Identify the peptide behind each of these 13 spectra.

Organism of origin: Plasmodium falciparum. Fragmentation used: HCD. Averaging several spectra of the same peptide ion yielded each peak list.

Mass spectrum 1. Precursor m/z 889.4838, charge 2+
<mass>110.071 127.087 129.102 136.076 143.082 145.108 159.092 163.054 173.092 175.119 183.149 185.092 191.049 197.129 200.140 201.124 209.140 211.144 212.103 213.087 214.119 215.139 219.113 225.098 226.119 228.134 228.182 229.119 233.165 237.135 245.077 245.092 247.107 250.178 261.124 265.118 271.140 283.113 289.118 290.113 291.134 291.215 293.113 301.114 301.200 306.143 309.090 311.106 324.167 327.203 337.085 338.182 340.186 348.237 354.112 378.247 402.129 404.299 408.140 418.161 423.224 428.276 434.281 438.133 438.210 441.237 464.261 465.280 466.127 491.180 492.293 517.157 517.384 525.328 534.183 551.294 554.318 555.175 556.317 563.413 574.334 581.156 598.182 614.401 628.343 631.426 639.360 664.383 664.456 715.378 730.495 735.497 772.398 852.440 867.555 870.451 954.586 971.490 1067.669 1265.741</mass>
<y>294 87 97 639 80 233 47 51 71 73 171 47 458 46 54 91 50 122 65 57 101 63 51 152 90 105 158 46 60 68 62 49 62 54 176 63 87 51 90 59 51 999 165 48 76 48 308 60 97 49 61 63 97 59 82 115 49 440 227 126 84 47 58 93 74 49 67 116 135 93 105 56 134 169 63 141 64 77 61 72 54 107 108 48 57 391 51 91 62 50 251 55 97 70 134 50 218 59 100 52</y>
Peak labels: 291.215 = y1 +K[iTRAQ4plex], 404.299 = y2 +I, 517.384 = y3 +I, 631.426 = y4 +N, 730.495 = y5 +V, 867.555 = y6 +H, 434.281 = y6^2, 954.586 = y7 +S, 1067.669 = y8 +L, 614.401 = y4-NH3, 324.167 = internal-SHV, 327.203 = internal-VNI, 338.182 = internal-LSH, 438.210 = internal-SHVN, 464.261 = internal-HVNI, 110.071 = immonium H, 136.076 = immonium Y, 145.108 = intact tag
Proposed sequence: [iTRAQ4plex]-YHS[Phospho]VLSHVNIIK[iTRAQ4plex]
Confidence: secure, 98%
Runners-up: none found

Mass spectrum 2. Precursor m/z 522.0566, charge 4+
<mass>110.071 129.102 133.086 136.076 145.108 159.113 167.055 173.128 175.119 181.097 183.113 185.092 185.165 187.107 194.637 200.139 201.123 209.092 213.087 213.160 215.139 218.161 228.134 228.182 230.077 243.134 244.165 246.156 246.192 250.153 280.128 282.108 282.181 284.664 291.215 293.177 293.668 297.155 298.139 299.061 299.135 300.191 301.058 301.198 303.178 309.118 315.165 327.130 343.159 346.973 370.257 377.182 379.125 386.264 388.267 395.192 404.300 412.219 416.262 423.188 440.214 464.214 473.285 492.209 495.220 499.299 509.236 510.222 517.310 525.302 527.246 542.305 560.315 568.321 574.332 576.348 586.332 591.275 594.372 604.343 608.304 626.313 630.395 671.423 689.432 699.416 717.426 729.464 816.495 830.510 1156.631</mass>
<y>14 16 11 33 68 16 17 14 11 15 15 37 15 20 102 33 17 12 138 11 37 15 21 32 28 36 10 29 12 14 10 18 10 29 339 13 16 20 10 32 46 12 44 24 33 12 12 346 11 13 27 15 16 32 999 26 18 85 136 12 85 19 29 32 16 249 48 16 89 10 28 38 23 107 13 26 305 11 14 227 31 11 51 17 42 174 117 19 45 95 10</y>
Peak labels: 291.215 = y1 +K[iTRAQ4plex], 388.267 = y2 +P, 194.637 = y2^2, 630.395 = y4 +LE, 729.464 = y5 +V, 816.495 = y6 +S, 246.156 = b1 +[iTRAQ4plex]-T, 303.178 = b2 +G, 416.262 = b3 +L, 517.310 = b4 +T, 604.343 = b5 +S, 717.426 = b6 +I, 830.510 = b7 +L, 1156.631 = b10 +PDN, 370.257 = y2-H2O, 250.153 = y3-H2O^2, 499.299 = b4-H2O, 586.332 = b5-H2O, 699.416 = b6-H2O, 218.161 = a1, 576.348 = a5, 689.432 = a6, 159.113 = internal-SV-CO, 173.128 = internal-SI-CO, 183.113 = internal-SI-H2O, 185.092 = internal-PD-CO, 185.165 = internal-VL-CO, 187.107 = internal-SV, 200.139 = internal-NI-CO, 201.123 = internal-SI, 213.087 = internal-PD, 213.160 = internal-VL, 215.139 = internal-LT, 228.134 = internal-NI, 230.077 = internal-DN, 243.134 = internal-LE, 282.181 = internal-ISV-H2O, 297.155 = internal-NIS-H2O, 300.191 = internal-ISV, 315.165 = internal-NIS, 327.130 = internal-PDN, 343.159 = internal-DNI, 440.214 = internal-LPDN, 527.246 = internal-PDNIS, 626.313 = internal-PDNISV, 145.108 = intact tag
Proposed sequence: [iTRAQ4plex]-TGLTSILPDNISVLEPK[iTRAQ4plex]
Confidence: secure, 99%
Runners-up: none found

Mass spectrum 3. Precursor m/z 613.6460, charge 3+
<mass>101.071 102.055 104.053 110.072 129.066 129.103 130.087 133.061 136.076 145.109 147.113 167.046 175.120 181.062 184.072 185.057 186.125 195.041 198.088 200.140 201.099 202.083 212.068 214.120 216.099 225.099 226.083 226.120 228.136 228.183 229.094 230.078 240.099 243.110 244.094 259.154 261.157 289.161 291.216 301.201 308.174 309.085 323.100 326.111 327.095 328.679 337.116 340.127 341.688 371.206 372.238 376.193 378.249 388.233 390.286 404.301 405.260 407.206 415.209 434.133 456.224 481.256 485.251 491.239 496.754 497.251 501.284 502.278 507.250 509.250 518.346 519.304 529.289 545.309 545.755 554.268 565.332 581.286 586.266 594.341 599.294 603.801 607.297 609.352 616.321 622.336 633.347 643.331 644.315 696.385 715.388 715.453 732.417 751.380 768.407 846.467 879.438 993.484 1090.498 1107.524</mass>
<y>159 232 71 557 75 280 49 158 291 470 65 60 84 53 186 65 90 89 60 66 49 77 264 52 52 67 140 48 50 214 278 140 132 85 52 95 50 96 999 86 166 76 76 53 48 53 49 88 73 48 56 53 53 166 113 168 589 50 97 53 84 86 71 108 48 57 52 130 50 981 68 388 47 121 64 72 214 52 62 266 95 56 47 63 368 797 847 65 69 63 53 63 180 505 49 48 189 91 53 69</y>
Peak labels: 291.216 = y1 +K[iTRAQ4plex], 405.260 = y2 +N, 519.304 = y3 +N, 633.347 = y4 +N, 732.417 = y5 +V, 846.467 = y6 +N, 308.174 = b1 +[iTRAQ4plex]-Y, 509.250 = b3 +SN, 622.336 = b4 +I, 751.380 = b5 +E, 879.438 = b6 +Q, 993.484 = b7 +N, 1107.524 = b8 +N, 388.233 = y2-NH3, 502.278 = y3-NH3, 616.321 = y4-NH3, 715.388 = y5-NH3, 491.239 = b3-H2O, 1090.498 = b8-NH3, 481.256 = a3, 594.341 = a4, 184.072 = internal-SN-H2O, 186.125 = internal-NV-CO, 200.140 = internal-NI-CO, 201.099 = internal-NN-CO, 202.083 = internal-SN, 214.120 = internal-NV, 228.136 = internal-NI, 229.094 = internal-NN, 243.110 = internal-QN, 456.224 = internal-QNNV, 101.071 = immonium Q, 102.055 = immonium E, 136.076 = immonium Y, 145.109 = intact tag
Proposed sequence: [iTRAQ4plex]-YSNIEQNNVNNNK[iTRAQ4plex]
Confidence: secure, 99%
Runners-up: none found

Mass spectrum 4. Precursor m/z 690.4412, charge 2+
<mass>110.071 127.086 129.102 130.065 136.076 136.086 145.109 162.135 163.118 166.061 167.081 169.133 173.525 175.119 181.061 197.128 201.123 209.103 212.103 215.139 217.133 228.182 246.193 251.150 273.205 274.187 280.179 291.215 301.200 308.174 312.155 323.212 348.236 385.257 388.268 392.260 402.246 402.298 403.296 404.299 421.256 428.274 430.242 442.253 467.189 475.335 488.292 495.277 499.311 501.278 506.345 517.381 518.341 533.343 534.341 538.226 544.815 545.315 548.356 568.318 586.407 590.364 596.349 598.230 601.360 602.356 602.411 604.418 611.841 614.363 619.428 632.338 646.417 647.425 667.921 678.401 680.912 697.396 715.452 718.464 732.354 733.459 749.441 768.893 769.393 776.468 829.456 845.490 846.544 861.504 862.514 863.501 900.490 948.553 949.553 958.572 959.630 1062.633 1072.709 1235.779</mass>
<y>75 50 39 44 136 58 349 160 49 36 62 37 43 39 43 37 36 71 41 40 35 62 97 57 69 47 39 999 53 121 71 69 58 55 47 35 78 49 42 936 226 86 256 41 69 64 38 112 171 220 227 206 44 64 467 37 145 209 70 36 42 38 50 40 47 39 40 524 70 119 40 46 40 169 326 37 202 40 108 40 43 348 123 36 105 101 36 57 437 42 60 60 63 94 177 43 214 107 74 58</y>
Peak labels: 291.215 = y1 +K[iTRAQ4plex], 404.299 = y2 +L, 517.381 = y3 +I, 604.418 = y4 +S, 733.459 = y5 +E, 846.544 = y6 +L, 959.630 = y7 +I, 1072.709 = y8 +L, 308.174 = b1 +[iTRAQ4plex]-Y, 421.256 = b2 +L, 534.341 = b3 +I, 647.425 = b4 +L, 776.468 = b5 +E, 863.501 = b6 +S, 273.205 = y1-H2O, 274.187 = y1-NH3, 586.407 = y4-H2O, 715.452 = y5-H2O, 845.490 = b6-H2O, 958.572 = b7-H2O, 280.179 = a1, 506.345 = a3, 619.428 = a4, 201.123 = internal-SI, 136.076 = immonium Y, 145.109 = intact tag
Proposed sequence: [iTRAQ4plex]-YLILESILK[iTRAQ4plex]
Confidence: secure, 99%
Runners-up: none found

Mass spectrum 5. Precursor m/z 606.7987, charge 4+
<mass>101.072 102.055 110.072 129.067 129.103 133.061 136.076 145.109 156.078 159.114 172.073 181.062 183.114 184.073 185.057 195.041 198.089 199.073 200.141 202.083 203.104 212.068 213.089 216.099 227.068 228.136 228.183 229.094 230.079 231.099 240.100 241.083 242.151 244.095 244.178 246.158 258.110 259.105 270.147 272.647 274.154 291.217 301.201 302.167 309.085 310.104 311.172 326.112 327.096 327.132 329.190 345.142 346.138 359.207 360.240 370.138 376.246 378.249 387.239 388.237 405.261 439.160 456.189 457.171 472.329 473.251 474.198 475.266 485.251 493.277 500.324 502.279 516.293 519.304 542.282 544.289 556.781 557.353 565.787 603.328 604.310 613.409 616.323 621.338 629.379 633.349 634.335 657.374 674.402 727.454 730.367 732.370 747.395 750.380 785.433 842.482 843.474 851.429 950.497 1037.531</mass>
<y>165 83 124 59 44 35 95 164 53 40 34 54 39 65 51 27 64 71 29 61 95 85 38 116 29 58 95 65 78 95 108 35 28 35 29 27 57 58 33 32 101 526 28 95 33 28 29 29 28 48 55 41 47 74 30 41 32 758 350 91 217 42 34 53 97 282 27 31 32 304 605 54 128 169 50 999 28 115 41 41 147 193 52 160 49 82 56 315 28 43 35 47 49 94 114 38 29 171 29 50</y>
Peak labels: 291.217 = y1 +K[iTRAQ4plex], 378.249 = y2 +S, 493.277 = y3 +D, 621.338 = y4 +Q, 311.172 = y4^2, 750.380 = y5 +E, 851.429 = y6 +T, 950.497 = y7 +V, 1037.531 = y8 +S, 244.178 = b1 +[iTRAQ4plex]-V, 359.207 = b2 +D, 473.251 = b3 +N, 544.289 = b4 +A, 657.374 = b5 +L, 785.433 = b6 +Q, 360.240 = y2-H2O, 475.266 = y3-H2O, 603.328 = y4-H2O, 604.310 = y4-NH3, 302.167 = y4-H2O^2, 732.370 = y5-H2O, 516.293 = a4, 629.379 = a5, 172.073 = internal-GN, 184.073 = internal-NS-H2O, 198.089 = internal-QS-H2O, 202.083 = internal-NS, 203.104 = internal-TE-CO, 213.089 = internal-TE-H2O, 216.099 = internal-QS, 230.079 = internal-DN, 231.099 = internal-TE, 240.100 = internal-QE-H2O, 242.151 = internal-LQ, 244.095 = internal-QD, 258.110 = internal-QE, 259.105 = internal-SGN, 327.132 = internal-SQE-H2O, 329.190 = internal-LQS, 345.142 = internal-SQE, 346.138 = internal-SGNS, 101.072 = immonium Q, 102.055 = immonium E, 145.109 = intact tag
Proposed sequence: [iTRAQ4plex]-VDNALQSGNSQESVTEQDSK[iTRAQ4plex]
Confidence: secure, 99%
Runners-up: none found

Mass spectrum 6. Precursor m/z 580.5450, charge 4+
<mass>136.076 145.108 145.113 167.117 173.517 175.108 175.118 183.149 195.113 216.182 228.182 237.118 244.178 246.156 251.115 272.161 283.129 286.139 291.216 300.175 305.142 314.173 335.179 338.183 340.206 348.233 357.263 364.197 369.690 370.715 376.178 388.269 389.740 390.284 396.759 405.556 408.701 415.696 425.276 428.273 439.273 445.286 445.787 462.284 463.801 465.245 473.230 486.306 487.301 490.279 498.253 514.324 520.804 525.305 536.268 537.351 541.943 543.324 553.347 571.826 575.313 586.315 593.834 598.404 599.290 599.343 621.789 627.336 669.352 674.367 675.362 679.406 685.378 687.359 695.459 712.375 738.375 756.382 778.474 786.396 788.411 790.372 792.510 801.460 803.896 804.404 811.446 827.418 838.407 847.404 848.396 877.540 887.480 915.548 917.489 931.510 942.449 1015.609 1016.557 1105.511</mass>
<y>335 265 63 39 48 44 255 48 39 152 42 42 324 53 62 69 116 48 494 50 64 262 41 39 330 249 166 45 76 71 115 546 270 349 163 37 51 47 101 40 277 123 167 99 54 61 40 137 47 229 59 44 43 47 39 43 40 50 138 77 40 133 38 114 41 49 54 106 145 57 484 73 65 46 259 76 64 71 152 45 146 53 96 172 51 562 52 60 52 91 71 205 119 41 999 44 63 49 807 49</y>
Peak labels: 291.216 = y1 +K[iTRAQ4plex], 390.284 = y2 +V, 553.347 = y3 +Y, 827.418 = y5 +NC[Carbamidomethyl], 942.449 = y6 +D, 1105.511 = y7 +Y, 621.789 = y8^2 +H, 790.372 = y11^2 +LSH, 246.156 = b1 +[iTRAQ4plex]-T, 490.279 = b3 +PF, 627.336 = b4 +H, 314.173 = b4^2, 370.715 = b5^2 +L, 405.556 = b9^3, 498.253 = b11^3 +YD, 803.896 = b12^2 +N, 536.268 = b12^3, 838.407 = y12-NH3^2, 462.284 = a3, 599.343 = a4, 136.076 = immonium Y, 145.108 = intact tag
Proposed sequence: [iTRAQ4plex]-TPFHLLSHHYDNC[Carbamidomethyl]YVK[iTRAQ4plex]
Confidence: secure, 99%
Runners-up: none found

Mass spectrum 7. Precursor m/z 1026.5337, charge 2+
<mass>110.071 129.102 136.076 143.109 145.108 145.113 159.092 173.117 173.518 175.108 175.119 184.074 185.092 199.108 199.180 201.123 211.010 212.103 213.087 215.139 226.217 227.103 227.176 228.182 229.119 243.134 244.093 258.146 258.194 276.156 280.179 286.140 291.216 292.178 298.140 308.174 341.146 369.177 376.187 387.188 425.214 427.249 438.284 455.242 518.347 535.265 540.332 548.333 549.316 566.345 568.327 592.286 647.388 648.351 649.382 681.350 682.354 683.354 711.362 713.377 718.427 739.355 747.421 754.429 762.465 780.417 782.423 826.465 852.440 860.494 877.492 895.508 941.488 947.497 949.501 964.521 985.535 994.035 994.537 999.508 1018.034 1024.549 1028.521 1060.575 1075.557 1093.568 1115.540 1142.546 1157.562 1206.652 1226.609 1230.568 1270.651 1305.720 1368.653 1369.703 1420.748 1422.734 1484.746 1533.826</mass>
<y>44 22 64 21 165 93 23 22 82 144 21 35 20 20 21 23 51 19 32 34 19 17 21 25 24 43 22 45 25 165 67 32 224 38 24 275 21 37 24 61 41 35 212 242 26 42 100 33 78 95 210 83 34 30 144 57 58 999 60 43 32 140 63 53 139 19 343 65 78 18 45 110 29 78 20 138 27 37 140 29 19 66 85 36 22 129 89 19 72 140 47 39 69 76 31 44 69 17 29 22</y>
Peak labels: 291.216 = y1 +K[iTRAQ4plex], 438.284 = y2 +F, 566.345 = y3 +Q, 713.377 = y4 +M[Oxidation], 826.465 = y5 +L, 941.488 = y6 +D, 1028.521 = y7 +S, 1157.562 = y8 +E, 1270.651 = y9 +L, 1484.746 = y11 +DV, 308.174 = b1 +[iTRAQ4plex]-Y, 455.242 = b2 +F, 568.327 = b3 +L, 683.354 = b4 +D, 782.423 = b5 +V, 895.508 = b6 +L, 1024.549 = b7 +E, 1226.609 = b9 +SD, 548.333 = y3-H2O, 549.316 = y3-NH3, 649.382 = y4-CH4SO, 762.465 = y5-CH4SO, 964.521 = y7-CH4SO, 1206.652 = y9-CH4SO, 1305.720 = y10-CH4SO, 1420.748 = y11-CH4SO, 1533.826 = y12-CH4SO, 877.492 = b6-H2O, 1093.568 = b8-H2O, 1422.734 = b11-CH4SO, 280.179 = a1, 427.249 = a2, 540.332 = a3, 754.429 = a5, 994.537 = precursor-CH4SO^2, 201.123 = internal-LD-CO, 215.139 = internal-LE-CO, 229.119 = internal-LD, 243.134 = internal-LE, 376.187 = internal-FLD, 136.076 = immonium Y, 145.108 = intact tag
Proposed sequence: [iTRAQ4plex]-YFLDVLESDLM[Oxidation]QFK[iTRAQ4plex]
Confidence: secure, 99%
Runners-up: none found
Protein: Merozoite surface protein 1 (MSP1, Q8I0U8)

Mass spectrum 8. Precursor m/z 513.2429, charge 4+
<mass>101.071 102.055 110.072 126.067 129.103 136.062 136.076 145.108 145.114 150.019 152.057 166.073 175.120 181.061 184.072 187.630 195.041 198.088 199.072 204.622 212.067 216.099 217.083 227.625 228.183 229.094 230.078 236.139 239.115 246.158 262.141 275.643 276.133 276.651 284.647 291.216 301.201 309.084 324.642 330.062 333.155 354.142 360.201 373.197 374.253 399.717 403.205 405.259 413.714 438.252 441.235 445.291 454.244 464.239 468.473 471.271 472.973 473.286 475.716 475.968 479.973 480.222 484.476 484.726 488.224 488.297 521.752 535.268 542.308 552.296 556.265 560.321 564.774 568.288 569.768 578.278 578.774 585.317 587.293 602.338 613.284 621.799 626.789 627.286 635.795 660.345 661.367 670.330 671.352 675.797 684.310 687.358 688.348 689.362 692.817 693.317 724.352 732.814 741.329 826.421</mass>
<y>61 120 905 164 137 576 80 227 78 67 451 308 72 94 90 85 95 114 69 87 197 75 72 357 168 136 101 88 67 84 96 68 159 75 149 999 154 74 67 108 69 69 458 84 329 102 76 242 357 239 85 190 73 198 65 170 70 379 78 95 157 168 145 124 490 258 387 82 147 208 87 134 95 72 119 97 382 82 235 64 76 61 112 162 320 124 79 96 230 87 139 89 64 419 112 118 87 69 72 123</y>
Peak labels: 291.216 = y1 +K[iTRAQ4plex], 438.252 = y2 +M[Oxidation], 552.296 = y3 +N, 276.651 = y3^2, 246.158 = b1 +[iTRAQ4plex]-T, 360.201 = b2 +N, 473.286 = b3 +I, 560.321 = b4 +S, 689.362 = b5 +E, 826.421 = b6 +H, 413.714 = b6^2, 464.239 = b7^2 +T, 521.752 = b8^2 +D, 578.774 = b9^2 +N, 635.795 = b10^2 +N, 692.817 = b11^2 +N, 374.253 = y2-CH4SO, 488.297 = y3-CH4SO, 535.268 = y3-NH3, 602.338 = y4-CH4SO, 542.308 = b4-H2O, 671.352 = b5-H2O, 569.768 = b9-H2O^2, 626.789 = b10-H2O^2, 627.286 = b10-NH3^2, 684.310 = b11-NH3^2, 741.329 = b12-NH3^2, 445.291 = a3, 661.367 = a5, 199.072 = internal-SE-H2O, 217.083 = internal-SE, 229.094 = internal-NN, 230.078 = internal-DN, 239.115 = internal-HT, 354.142 = internal-SEH, 102.055 = immonium E, 110.072 = immonium H, 145.108 = intact tag, 693.317 = b11^2 isotope
Proposed sequence: [iTRAQ4plex]-TNISEHTDNNNNNM[Oxidation]K[iTRAQ4plex]
Confidence: secure, 99%
Runners-up: none found

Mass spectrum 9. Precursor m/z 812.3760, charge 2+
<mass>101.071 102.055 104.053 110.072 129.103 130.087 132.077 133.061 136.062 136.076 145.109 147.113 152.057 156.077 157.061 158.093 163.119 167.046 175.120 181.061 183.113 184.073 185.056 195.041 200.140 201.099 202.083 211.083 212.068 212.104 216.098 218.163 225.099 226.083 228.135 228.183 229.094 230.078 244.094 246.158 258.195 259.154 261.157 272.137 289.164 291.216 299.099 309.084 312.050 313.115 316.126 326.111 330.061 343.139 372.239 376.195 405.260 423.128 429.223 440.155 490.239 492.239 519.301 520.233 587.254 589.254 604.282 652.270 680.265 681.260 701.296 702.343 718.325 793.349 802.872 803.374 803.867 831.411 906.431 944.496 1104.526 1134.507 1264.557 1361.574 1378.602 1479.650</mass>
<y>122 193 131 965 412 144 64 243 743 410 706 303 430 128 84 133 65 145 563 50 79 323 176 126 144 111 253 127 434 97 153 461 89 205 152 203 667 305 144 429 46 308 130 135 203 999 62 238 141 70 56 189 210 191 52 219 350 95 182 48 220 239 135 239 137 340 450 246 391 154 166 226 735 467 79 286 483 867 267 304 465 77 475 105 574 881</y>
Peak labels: 175.120 = y1 +R, 289.164 = y2 +N, 376.195 = y3 +S, 490.239 = y4 +N, 604.282 = y5 +N, 718.325 = y6 +N, 831.411 = y7 +I, 944.496 = y8 +I, 1104.526 = y9 +C[Carbamidomethyl], 1264.557 = y10 +C[Carbamidomethyl], 1378.602 = y11 +N, 246.158 = b1 +[iTRAQ4plex]-T, 520.233 = b3 +NC[Carbamidomethyl], 680.265 = b4 +C[Carbamidomethyl], 793.349 = b5 +I, 906.431 = b6 +I, 158.093 = y1-NH3, 272.137 = y2-NH3, 587.254 = y5-NH3, 701.296 = y6-NH3, 1361.574 = y11-NH3, 218.163 = a1, 492.239 = a3, 652.270 = a4, 803.374 = precursor-H2O^2, 803.867 = precursor-NH3^2, 316.126 = internal-NNS, 343.139 = internal-NNN, 145.109 = intact tag, 681.260 = b4 isotope
Proposed sequence: [iTRAQ4plex]-TNC[Carbamidomethyl]C[Carbamidomethyl]IINNNSNR
Confidence: secure, 99%
Runners-up: none found

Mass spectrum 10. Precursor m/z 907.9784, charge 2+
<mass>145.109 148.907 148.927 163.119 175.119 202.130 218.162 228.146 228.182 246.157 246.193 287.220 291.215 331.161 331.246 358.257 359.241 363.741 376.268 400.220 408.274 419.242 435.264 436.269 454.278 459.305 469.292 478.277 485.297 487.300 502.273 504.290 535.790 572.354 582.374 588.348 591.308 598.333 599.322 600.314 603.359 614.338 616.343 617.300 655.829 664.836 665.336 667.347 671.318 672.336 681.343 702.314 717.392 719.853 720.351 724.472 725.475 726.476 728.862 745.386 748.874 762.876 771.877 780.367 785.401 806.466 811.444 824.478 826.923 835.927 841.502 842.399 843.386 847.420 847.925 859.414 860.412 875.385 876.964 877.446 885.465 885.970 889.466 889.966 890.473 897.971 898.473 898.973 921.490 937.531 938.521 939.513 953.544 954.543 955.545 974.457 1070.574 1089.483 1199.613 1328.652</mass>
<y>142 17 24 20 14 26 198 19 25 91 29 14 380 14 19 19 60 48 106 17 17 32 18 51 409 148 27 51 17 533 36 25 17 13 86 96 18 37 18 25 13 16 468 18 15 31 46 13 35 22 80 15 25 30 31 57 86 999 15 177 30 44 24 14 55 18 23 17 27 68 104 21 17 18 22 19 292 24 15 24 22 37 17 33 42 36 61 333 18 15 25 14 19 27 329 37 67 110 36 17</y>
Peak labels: 291.215 = y1 +K[iTRAQ4plex], 454.278 = y2 +Y, 726.476 = y3 +K[iTRAQ4plex], 841.502 = y4 +D, 955.545 = y5 +N, 478.277 = y5^2, 1070.574 = y6 +D, 535.790 = y6^2, 1199.613 = y7 +E, 600.314 = y7^2, 1328.652 = y8 +E, 664.836 = y8^2, 728.862 = y9^2 +Q, 785.401 = y10^2 +L, 246.157 = b1 +[iTRAQ4plex]-T, 359.241 = b2 +L, 487.300 = b3 +Q, 616.343 = b4 +E, 745.386 = b5 +E, 860.412 = b6 +D, 974.457 = b7 +N, 1089.483 = b8 +D, 681.343 = b9^2 +K[iTRAQ4plex], 762.876 = b10^2 +Y, 436.269 = y2-H2O, 824.478 = y4-NH3, 937.531 = y5-H2O, 938.521 = y5-NH3, 591.308 = y7-H2O^2, 655.829 = y8-H2O^2, 719.853 = y9-H2O^2, 720.351 = y9-NH3^2, 469.292 = b3-H2O, 598.333 = b4-H2O, 599.322 = b4-NH3, 842.399 = b6-H2O, 843.386 = b6-NH3, 672.336 = b9-H2O^2, 218.162 = a1, 331.246 = a2, 459.305 = a3, 588.348 = a4, 717.392 = a5, 898.973 = precursor-H2O^2, 502.273 = internal-NDK[iTRAQ4plex], 617.300 = internal-DNDK[iTRAQ4plex], 665.336 = internal-NDK[iTRAQ4plex]Y, 145.109 = intact tag, 939.513 = y5-NH3 isotope
Proposed sequence: [iTRAQ4plex]-TLQEEDNDK[iTRAQ4plex]YK[iTRAQ4plex]
Confidence: secure, 99%
Runners-up: none found

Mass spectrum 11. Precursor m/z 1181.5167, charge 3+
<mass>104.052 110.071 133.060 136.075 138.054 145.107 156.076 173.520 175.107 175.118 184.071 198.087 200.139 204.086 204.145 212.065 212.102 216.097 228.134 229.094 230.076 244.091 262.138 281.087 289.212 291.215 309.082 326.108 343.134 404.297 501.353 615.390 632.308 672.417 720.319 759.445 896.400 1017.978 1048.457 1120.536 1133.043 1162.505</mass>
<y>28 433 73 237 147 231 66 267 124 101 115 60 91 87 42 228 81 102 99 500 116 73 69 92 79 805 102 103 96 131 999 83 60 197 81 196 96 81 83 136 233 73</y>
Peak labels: 291.215 = y1 +K[iTRAQ4plex], 404.297 = y2 +L, 501.353 = y3 +P, 615.390 = y4 +N, 672.417 = y5 +G, 759.445 = y6 +S, 1120.536 = y9 +DDM, 1048.457 = b8, 1162.505 = b9 +N, 343.134 = internal-NNN, 104.052 = immonium M, 145.107 = intact tag
Proposed sequence: [iTRAQ4plex]-TNNMNNTNNMNNMNNTNNNVDDMSGNPLK[iTRAQ4plex]
Confidence: probable, 90%
Runners-up: none found

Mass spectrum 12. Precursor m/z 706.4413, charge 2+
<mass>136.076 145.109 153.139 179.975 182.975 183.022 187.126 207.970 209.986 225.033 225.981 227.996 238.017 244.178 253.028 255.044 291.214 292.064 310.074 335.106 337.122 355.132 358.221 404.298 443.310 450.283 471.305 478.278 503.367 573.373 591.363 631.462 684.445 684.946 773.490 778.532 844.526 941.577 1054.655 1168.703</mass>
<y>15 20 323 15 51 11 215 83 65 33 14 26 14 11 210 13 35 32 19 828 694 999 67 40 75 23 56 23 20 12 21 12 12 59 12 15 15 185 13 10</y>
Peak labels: 573.373 = y5, 773.490 = y7 +SL, 844.526 = y8 +A, 941.577 = y9 +P, 1054.655 = y10 +L, 1168.703 = y11 +N, 244.178 = b1 +[iTRAQ4plex]-V, 358.221 = b2 +N, 471.305 = b3 +L, 443.310 = a3, 145.109 = intact tag
Proposed sequence: [iTRAQ4plex]-VNLPASLLATLR
Confidence: probable, 90%
Runners-up: none found

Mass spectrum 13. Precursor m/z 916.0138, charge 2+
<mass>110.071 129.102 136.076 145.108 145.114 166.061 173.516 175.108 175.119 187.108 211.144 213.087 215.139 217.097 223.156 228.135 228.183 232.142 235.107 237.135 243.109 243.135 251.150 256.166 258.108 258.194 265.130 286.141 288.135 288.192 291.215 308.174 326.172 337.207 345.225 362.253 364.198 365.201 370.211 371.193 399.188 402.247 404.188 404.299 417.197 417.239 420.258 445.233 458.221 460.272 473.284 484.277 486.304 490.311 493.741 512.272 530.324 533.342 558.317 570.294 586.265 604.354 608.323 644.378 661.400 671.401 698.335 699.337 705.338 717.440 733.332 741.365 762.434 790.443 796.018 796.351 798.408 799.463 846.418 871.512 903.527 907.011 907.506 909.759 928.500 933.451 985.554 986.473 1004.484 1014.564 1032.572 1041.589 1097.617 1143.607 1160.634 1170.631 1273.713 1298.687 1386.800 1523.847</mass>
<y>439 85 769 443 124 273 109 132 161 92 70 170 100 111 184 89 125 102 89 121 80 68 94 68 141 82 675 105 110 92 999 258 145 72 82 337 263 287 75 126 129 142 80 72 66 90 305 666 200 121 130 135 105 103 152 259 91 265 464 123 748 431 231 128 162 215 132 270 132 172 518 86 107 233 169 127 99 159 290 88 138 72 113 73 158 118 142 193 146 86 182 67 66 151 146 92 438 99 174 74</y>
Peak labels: 291.215 = y1 +K[iTRAQ4plex], 420.258 = y2 +E, 533.342 = y3 +I, 661.400 = y4 +Q, 790.443 = y5 +E, 903.527 = y6 +L, 1032.572 = y7 +E, 1160.634 = y8 +Q, 1273.713 = y9 +L, 1386.800 = y10 +I, 1523.847 = y11 +H, 762.434 = y11^2, 308.174 = b1 +[iTRAQ4plex]-Y, 445.233 = b2 +H, 558.317 = b3 +I, 671.401 = b4 +L, 799.463 = b5 +Q, 928.500 = b6 +E, 1041.589 = b7 +L, 1170.631 = b8 +E, 1298.687 = b9 +Q, 402.247 = y2-H2O, 644.378 = y4-NH3, 1014.564 = y7-H2O, 1143.607 = y8-NH3, 417.239 = a2, 530.324 = a3, 907.011 = precursor-H2O^2, 907.506 = precursor-NH3^2, 215.139 = internal-EL-CO, 223.156 = internal-HI-CO, 243.135 = internal-EL, 251.150 = internal-HI, 258.108 = internal-QE, 371.193 = internal-LQE, 484.277 = internal-ILQE, 110.071 = immonium H, 136.076 = immonium Y, 145.108 = intact tag
Proposed sequence: [iTRAQ4plex]-YHILQELEQIEK[iTRAQ4plex]
Confidence: secure, 99%
Runners-up: none found